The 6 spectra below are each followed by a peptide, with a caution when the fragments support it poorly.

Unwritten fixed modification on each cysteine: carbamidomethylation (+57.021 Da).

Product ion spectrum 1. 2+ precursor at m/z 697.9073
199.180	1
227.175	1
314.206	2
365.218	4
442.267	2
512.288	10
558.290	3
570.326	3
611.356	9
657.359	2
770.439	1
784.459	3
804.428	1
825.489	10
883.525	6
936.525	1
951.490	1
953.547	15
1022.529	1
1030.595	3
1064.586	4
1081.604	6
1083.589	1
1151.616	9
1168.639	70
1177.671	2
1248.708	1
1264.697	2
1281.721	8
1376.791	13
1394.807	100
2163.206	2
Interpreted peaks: 365.22 y_3 | 512.29 y_4 | 611.36 y_5 | 825.49 y_6 | 953.55 y_7 | 1081.60 y_8 | 1168.64 y_9 | 1281.72 y_10 | 227.18 b_2 | 314.21 b_3 | 442.27 b_4 | 570.33 b_5 | 784.46 b_6 | 883.53 b_7 | 1030.60 b_8 | 1177.67 b_9 | 1248.71 b_10 | 936.53 y_7-NH3 | 1064.59 y_8-NH3 | 1151.62 y_9-NH3 | 1264.70 y_10-NH3 | 199.18 a_2 | 1394.81 prec | 558.29 internal SQQK[hydroxyisobutyryl]
Top candidate: LISQQK[hydroxyisobutyryl]VFFAK
Est. probability: 0.90
Mods: hydroxyisobutyrylation on K6; Explained intensity: 92%; Protein's organism: Mus musculus

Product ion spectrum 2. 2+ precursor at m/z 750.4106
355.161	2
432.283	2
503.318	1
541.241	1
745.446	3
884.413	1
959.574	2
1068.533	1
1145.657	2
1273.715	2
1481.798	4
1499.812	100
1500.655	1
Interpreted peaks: 432.28 y_4 | 503.32 y_5 | 745.45 y_7 | 959.57 y_8 | 1145.66 y_9 | 1273.72 y_10 | 355.16 b_3 | 541.24 b_4 | 884.41 b_6 | 1068.53 b_8 | 1499.81 prec
Top candidate: PEQWK[hydroxyisobutyryl]EIASVVK
Est. probability: 0.40
Competing matches: another sequence or form [0.60]

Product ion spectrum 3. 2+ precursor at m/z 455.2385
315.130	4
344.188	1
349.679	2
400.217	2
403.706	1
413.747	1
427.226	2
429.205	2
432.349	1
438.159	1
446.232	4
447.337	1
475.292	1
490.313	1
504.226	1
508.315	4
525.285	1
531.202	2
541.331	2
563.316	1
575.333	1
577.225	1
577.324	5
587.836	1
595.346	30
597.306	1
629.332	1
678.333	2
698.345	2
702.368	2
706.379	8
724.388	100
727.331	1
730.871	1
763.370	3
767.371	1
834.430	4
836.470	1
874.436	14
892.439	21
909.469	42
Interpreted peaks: 508.32 y_3 | 595.35 y_4 | 724.39 y_5 | 315.13 b_3 | 763.37 b_6 | 706.38 y_5-H2O | 834.43 y_6-H2O | 446.23 prec-H2O 2+ | 909.47 prec
Top candidate: GQESFK[hydroxyisobutyryl]K
Est. probability: 0.80
Competing matches: GQESFKK[hydroxyisobutyryl] [0.05]
Protein's organism: Mus musculus

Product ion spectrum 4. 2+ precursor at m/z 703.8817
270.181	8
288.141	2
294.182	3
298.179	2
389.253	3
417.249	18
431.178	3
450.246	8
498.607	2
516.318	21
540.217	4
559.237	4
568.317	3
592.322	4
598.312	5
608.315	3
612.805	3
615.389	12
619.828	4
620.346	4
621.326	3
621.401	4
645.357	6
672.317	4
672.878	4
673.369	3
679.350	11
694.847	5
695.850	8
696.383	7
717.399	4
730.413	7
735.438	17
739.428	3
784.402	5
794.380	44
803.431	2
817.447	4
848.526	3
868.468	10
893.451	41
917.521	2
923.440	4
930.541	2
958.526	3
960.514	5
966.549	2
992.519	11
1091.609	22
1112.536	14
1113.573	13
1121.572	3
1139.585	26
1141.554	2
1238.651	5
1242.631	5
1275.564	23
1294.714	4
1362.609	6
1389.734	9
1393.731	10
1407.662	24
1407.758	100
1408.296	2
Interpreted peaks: 294.18 y_2 | 621.40 y_4 | 735.44 y_5 | 848.53 y_6 | 1091.61 y_8 | 431.18 b_4 | 559.24 b_5 | 672.32 b_6 | 1113.57 b_9 | 389.25 y_3-H2O | 1242.63 b_10-H2O
Top candidate: SDIDQINK[hydroxyisobutyryl]IFK
Est. probability: 0.40
Competing matches: another sequence or form [0.60]

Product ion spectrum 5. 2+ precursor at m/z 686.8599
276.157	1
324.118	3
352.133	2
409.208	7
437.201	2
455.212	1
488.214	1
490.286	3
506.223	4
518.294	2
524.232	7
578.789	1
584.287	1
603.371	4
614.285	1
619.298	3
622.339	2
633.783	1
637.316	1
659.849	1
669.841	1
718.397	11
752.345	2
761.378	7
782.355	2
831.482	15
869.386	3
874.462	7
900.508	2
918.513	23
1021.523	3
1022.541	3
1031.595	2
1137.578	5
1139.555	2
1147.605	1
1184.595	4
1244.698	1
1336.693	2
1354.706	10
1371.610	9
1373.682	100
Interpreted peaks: 276.16 y_2 | 490.29 y_3 | 603.37 y_4 | 718.40 y_5 | 831.48 y_6 | 918.51 y_7 | 1031.60 y_8 | 622.34 y_10 2+ | 455.21 b_4 | 900.51 y_7-H2O | 324.12 b_3-H2O | 437.20 b_4-H2O | 524.23 b_5-H2O | 637.32 b_6-H2O | 752.35 b_7-H2O
Top candidate: EPDLSLDIK[hydroxyisobutyryl]EK
Est. probability: 0.90
Mods: hydroxyisobutyrylation on K9; Explained intensity: 30%; Protein's organism: Mus musculus

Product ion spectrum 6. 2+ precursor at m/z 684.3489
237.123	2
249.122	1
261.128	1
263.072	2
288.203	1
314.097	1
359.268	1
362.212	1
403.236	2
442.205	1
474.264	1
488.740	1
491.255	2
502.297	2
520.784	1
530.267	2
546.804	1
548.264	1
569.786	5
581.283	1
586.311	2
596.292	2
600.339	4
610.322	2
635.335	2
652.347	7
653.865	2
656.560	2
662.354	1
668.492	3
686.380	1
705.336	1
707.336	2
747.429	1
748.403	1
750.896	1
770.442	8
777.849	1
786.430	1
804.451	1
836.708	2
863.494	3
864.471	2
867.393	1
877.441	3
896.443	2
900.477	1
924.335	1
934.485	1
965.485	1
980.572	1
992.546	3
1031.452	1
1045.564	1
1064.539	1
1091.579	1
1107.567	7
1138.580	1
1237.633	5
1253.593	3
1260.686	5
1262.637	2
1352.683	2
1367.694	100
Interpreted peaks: 288.20 y_2 | 403.24 y_3 | 502.30 y_4 | 863.49 y_6 | 992.55 y_7 | 1107.57 y_8 | 261.13 b_2 | 652.35 prec-CH4SO 2+ | 1367.69 prec
Top candidate: IM[Oxidation]DEFK[hydroxyisobutyryl]VDIR
Est. probability: 0.40
Competing matches: another sequence or form [0.60]

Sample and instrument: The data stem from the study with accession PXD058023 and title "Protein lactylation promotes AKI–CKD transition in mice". Taxon: Mus musculus. Protein cleavage by trypsin. Instrument: timsTOF Pro. The software merged each recognised isotope cluster into one peak at charge 1.